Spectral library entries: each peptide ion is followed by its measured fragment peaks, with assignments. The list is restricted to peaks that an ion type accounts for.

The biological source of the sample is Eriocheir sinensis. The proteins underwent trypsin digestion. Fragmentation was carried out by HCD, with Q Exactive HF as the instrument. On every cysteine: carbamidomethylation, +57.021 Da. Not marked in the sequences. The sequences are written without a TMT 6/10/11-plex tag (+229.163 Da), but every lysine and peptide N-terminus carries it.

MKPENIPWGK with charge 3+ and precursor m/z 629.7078
102.055 173 imm(E)
230.170 999 cleaved tag
358.718 240 y4++
359.738 121 b2++
376.275 643 y1
433.297 454 y2
472.785 194 b4++
529.807 950 b5++
586.348 528 b6++
619.375 337 y3
716.428 997 y4
1058.605 164 b5
1143.692 66 a6
1171.689 83 b6
Chance of being right: 99%